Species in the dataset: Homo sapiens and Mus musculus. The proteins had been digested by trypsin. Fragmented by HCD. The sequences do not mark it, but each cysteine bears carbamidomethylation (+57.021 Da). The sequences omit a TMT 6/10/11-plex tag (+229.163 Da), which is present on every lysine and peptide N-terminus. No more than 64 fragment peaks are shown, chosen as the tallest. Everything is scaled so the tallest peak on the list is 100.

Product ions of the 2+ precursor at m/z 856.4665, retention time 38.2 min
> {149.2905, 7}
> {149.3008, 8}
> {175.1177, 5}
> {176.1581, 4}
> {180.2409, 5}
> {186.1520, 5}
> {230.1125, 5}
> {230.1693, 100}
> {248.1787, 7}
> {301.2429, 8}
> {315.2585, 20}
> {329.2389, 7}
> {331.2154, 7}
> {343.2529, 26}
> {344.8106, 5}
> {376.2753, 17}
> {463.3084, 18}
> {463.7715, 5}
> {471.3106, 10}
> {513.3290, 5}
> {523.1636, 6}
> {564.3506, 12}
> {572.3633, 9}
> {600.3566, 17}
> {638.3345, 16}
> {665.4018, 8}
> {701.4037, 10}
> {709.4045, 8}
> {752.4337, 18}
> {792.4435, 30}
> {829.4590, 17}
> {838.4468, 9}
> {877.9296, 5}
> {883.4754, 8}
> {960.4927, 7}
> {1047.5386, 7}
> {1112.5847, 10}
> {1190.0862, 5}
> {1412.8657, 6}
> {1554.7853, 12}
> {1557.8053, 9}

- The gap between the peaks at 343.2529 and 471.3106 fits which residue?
  The match is glutamine (Q): gap 128.0577, residue mass 128.0586.

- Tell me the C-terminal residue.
  Lysine, i.e. K.

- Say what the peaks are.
  y1 +K 376.2753, y2 +S 463.3084, y3 +T 564.3506, y4 +T 665.4018, y5 +S 752.4337, y6 +M 883.4754, y8 +TQ 1112.5847, b1 +L 343.2529, b2 +Q 471.3106, b3 +E 600.3566, b4 +T 701.4037, b5 +Q 829.4590, b6 +M 960.4927, b7 +S 1047.5386, a1 315.2585, a3 572.3633, int TQ 230.1125, whole tag 230.1693

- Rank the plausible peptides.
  {"LQETQMSTTSK": 0.99}